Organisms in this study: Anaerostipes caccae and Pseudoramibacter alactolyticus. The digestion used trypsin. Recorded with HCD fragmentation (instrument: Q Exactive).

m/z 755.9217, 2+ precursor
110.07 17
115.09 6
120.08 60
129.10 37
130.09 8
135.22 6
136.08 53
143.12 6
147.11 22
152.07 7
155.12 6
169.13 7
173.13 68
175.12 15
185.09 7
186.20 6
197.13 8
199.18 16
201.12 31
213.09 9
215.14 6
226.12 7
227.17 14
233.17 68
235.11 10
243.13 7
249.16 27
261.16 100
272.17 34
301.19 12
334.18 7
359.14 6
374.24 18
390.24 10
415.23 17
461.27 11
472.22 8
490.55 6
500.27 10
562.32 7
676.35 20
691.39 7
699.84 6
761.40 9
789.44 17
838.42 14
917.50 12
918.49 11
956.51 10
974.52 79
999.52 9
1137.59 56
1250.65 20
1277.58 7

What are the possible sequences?
FLLYGGAINTAGSVK - 0.99

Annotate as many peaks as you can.
| m/z | ion |
|---|---|
| 120.08 | imm. F |
| 129.10 | y1-H2O+ |
| 130.09 | y1-NH3+ |
| 136.08 | imm. Y |
| 147.11 | y1+ |
| 199.18 | int LL-CO |
| 227.17 | int LL |
| 233.17 | a2+ |
| 261.16 | b2+ |
| 334.18 | int LYG |
| 374.24 | b3+ |
| 390.24 | y4+ |
| 461.27 | y5+ |
| 562.32 | y6+ |
| 676.35 | y7+ |
| 789.44 | y8+ |
| 917.50 | y10+ |
| 956.51 | y11-H2O+ |
| 974.52 | y11+ |
| 1137.59 | y12+ |

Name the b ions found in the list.
b2 and b3.